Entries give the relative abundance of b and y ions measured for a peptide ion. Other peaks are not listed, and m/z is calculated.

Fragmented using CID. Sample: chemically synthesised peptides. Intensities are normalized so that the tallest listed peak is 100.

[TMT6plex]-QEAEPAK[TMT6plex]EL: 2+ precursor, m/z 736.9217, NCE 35
358.229 21 b1
458.271 2 y6^2
487.271 34 b2
558.308 24 b3
606.853 49 b7^2
618.402 9 y3
671.374 79 b8^2
687.351 94 b4
689.440 11 y4
784.404 3 b5
786.492 100 y5
855.441 9 b6
915.535 15 y6
986.572 32 y7
1115.615 21 y8

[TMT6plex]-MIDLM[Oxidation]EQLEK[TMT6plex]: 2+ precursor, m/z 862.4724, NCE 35
361.211 12 b1
376.276 25 y1
474.295 12 b2
505.318 12 y2
589.322 100 b3
618.402 12 y3
702.406 12 b4
746.461 25 y4
875.504 12 y5
1135.623 38 y7
1250.650 12 y8
1348.669 12 b9

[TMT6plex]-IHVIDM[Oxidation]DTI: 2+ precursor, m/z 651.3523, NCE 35
233.150 2 y2
343.254 4 b1
346.736 1 b4^2
404.250 10 b5^2
477.768 21 b6^2
480.313 14 b2
495.212 4 y4
535.281 100 b7^2
579.382 25 b3
585.805 65 b8^2
610.239 20 y5
692.466 45 b4
723.323 7 y6
807.493 18 b5
822.391 3 y7
954.528 5 b6
959.450 5 y8
1069.555 4 b7

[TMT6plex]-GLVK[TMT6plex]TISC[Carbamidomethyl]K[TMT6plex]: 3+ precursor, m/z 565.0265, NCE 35
188.642 3 y1^2
287.192 9 b1
312.173 1 y3^2
376.276 27 y1
400.276 21 b2
428.805 38 b4^2
479.328 84 b5^2
499.344 21 b3
535.871 100 b6^2
536.306 62 y2
579.387 23 b7^2
597.868 35 y6^2
623.338 95 y3
647.402 32 y7^2
659.402 14 b8^2
703.944 15 y8^2
736.422 24 y4
837.470 19 y5
856.602 3 b4
957.650 2 b5
1070.734 5 b6
1157.766 2 b7

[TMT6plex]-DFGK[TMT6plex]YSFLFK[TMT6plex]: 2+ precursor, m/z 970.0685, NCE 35
345.197 3 b1
376.276 12 y1
523.344 10 y2
578.824 2 b6^2
636.428 5 y3
652.358 2 b7^2
695.929 2 y7^2
708.900 4 b8^2
724.439 3 y8^2
782.434 4 b9^2
783.497 6 y4
797.974 100 y9^2
870.529 10 y5
906.545 14 b4
1033.592 10 y6
1069.608 6 b5
1156.640 3 b6
1303.709 5 b7
1390.850 2 y7
1416.793 11 b8
1447.871 3 y8
1563.861 6 b9
1594.940 5 y9

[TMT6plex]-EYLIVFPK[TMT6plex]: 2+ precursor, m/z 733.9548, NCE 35
359.213 18 b1
360.236 6 y4^2
376.276 26 y1
473.328 100 y2
522.276 28 b2
620.397 53 y3
635.360 54 b3
719.465 37 y4
748.444 40 b4
832.549 24 y5
847.513 46 b5
945.633 8 y6
994.581 22 b6
1091.634 1 b7
1108.697 6 y7

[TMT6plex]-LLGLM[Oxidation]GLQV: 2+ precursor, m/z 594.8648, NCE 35
246.145 28 y2
343.254 8 b1
416.250 41 y4
456.338 13 b2
513.360 3 b3
563.286 18 y5
626.444 15 b4
733.391 5 y7
773.479 31 b5
830.501 51 b6
846.475 5 y8
943.585 100 b7

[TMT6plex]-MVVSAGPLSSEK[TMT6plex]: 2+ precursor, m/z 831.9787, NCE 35
361.211 49 b1
376.276 29 y1
460.279 75 b2
505.318 8 y2
552.809 1 y9^2
559.348 60 b3
592.350 19 y3
602.343 1 y10^2
646.380 52 b4
651.877 1 y11^2
679.382 30 y4
717.417 48 b5
774.438 51 b6
792.466 7 y5
871.491 4 b7
889.519 59 y6
946.541 100 y7
984.575 13 b8
1017.578 48 y8
1071.607 10 b9
1104.610 94 y9
1158.639 4 b10
1203.678 54 y10
1287.682 13 b11
1302.747 25 y11

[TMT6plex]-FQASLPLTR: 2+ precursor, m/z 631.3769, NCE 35
276.167 2 y2
377.239 36 b1
486.303 30 y4
505.297 32 b2
576.334 20 b3
599.388 100 y5
663.366 41 b4
686.420 23 y6
757.457 36 y7
776.450 93 b5
873.503 16 b6
885.515 52 y8
986.587 23 b7
1087.635 39 b8

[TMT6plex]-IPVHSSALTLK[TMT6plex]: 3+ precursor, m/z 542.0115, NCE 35
338.721 24 b4^2
343.254 8 b1
376.276 72 y1
382.237 22 b5^2
425.753 13 b6^2
440.307 3 b2
461.271 100 b7^2
474.800 3 y7^2
489.360 54 y2
517.813 96 b8^2
568.337 44 b9^2
590.407 85 y3
592.864 2 y9^2
624.879 16 b10^2
641.390 4 y10^2
676.434 8 b4
703.492 36 y4
763.466 1 b5
774.529 11 y5
861.561 7 y6
921.536 1 b7
948.593 7 y7

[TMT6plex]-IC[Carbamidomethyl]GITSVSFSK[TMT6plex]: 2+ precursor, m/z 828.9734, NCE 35
343.254 41 b1
376.276 56 y1
442.258 21 y6^2
463.308 28 y2
503.285 21 b2
549.324 5 y8^2
560.306 38 b3
577.835 6 y9^2
610.376 33 y3
657.850 5 y10^2
673.390 52 b4
697.408 100 y4
774.438 46 b5
796.477 65 y5
861.470 35 b6
883.509 51 y6
960.539 27 b7
984.556 72 y7
1047.571 36 b8
1097.640 15 y8
1154.662 33 y9
1194.639 7 b9
1281.671 17 b10
1314.693 59 y10

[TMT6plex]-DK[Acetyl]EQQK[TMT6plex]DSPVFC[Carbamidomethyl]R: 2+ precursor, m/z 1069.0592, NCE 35
345.197 2 b1
482.218 3 y3
515.303 1 b2
644.345 5 b3
678.339 8 y5
686.877 7 b7^2
730.393 2 b8^2
747.390 7 y10^2
765.371 100 y6
772.404 3 b4
778.920 2 b9^2
811.912 2 y11^2
828.454 5 b10^2
880.398 7 y7
896.964 72 y12^2
900.462 5 b5
901.988 4 b11^2
982.003 9 b12^2
1237.656 3 y8
1257.720 6 b6
1365.715 2 y9
1372.747 87 b7
1459.779 5 b8
1493.773 4 y10
1622.816 1 y11
1655.901 3 b10
1792.921 4 y12
1802.969 1 b11
1963.000 2 b12

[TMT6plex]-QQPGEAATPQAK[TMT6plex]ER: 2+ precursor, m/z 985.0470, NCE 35
358.229 33 b1
486.287 57 b2
529.811 2 y7^2
583.340 2 b3
600.849 3 y9^2
640.362 9 b4
661.419 7 y3
732.457 8 y4
742.407 21 y12^2
769.404 52 b5
806.436 7 y13^2
833.470 8 b12^2
840.441 21 b6
860.515 6 y5
897.991 40 b13^2
911.478 29 b7
957.568 76 y6
1012.526 24 b8
1058.616 32 y7
1129.653 21 y8
1200.690 51 y9
1237.637 7 b10
1308.675 5 b11
1329.732 6 y10
1386.754 9 y11
1483.807 100 y12
1611.865 7 y13
1794.975 14 b13

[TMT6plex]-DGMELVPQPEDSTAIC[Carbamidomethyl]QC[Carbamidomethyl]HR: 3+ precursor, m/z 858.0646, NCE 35
312.178 1 y2
345.197 4 b1
380.652 1 y5^2
402.219 4 b2
437.195 2 y6^2
472.209 20 y3
523.237 2 y8^2
533.259 6 b3
566.753 6 y9^2
600.267 6 y4
624.266 3 y10^2
662.302 12 b4
688.788 7 y11^2
737.314 67 y12^2
760.298 21 y5
775.386 44 b5
801.343 4 y13^2
873.382 12 y6
874.454 100 b6
899.404 4 y15^2
944.419 11 y7
955.946 2 y16^2
971.507 2 b7
1045.467 8 y8
1099.566 23 b8
1114.498 3 y19^2
1132.499 8 y9
1199.537 6 b19^2
1247.526 7 y10
1376.568 1 y11
1440.688 6 b11
1473.621 21 y12
1698.732 6 y14
1699.805 5 b14
1812.889 1 b15